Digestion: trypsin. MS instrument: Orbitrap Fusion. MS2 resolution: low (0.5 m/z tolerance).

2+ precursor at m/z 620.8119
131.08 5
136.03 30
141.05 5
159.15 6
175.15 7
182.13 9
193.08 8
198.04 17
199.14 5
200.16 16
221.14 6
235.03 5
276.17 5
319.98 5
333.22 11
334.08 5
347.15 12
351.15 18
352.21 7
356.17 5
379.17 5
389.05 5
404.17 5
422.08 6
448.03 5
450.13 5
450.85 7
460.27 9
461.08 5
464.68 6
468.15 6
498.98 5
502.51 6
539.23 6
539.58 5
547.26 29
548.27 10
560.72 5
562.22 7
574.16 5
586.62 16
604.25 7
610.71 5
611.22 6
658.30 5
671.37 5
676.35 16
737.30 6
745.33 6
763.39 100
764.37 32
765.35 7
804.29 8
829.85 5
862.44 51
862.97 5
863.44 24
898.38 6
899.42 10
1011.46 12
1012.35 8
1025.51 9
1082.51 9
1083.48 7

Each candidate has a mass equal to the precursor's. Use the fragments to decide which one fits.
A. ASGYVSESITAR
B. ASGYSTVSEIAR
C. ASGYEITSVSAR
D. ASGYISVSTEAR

The answer is A. For the b and y ions, the match counts are 11 for A, 6 for B, 7 for C and 7 for D.

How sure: almost certain
Fragment ions: 131.08: a2+, 136.03: imm Y, 141.05: b2-H2O+, 159.15: b2+, 175.15: y1+, 198.04: b3-H2O+, 347.15: y3+, 351.15: a4+, 379.17: b4+, 450.13: a5+, 460.27: y4+, 547.26: y5+, 548.27: y5+ isotope, 658.30: y6-H2O+, 676.35: y6+, 745.33: y7-H2O+, 763.39: y7+, 764.37: y7+ isotope, 862.44: y8+, 1025.51: y9+, 1082.51: y10+, 1083.48: y10+ isotope